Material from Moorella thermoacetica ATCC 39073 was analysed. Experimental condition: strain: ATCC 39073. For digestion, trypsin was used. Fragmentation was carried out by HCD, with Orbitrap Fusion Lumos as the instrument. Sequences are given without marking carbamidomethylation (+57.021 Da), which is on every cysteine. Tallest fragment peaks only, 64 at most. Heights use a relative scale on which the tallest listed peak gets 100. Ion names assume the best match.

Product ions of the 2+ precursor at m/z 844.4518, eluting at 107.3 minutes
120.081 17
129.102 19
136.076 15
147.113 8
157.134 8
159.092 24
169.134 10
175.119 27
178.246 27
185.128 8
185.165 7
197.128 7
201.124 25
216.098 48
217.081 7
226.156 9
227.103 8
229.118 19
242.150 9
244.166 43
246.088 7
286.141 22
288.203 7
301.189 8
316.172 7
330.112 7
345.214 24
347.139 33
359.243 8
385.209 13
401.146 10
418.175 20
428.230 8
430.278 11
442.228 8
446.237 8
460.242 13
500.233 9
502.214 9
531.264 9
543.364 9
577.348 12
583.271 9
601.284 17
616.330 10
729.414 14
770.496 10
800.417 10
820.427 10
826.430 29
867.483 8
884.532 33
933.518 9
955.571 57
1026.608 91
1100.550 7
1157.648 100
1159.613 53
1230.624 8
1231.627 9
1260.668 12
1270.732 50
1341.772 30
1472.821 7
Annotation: 175.119 y1 | 288.203 y2 | 359.243 y3 | 430.278 y4 | 543.364 y5 | 770.496 y7 | 884.532 y8 | 955.571 y9 | 1026.608 y10 | 1157.648 y11 | 1270.732 y12 | 1341.772 y13 | 1472.821 y14 | 216.098 b2 | 347.139 b3 | 418.175 b4 | 531.264 b5 | 330.112 b3-NH3 | 401.146 b4-NH3 | 157.134 int(AL-CO) | 185.128 int(AL)
Peptide: TNMALMAANNLLAALR, probability 99%
Elemental formula: C71H126N22O21S2
Calculated mass: 1686.8909 Da
Matched intensity: 49%
Cleavages seen: 13 of 15
Measured neutral mass: 1686.889 Da
Order not fixed by the main ion series: T1-N2, N10-L11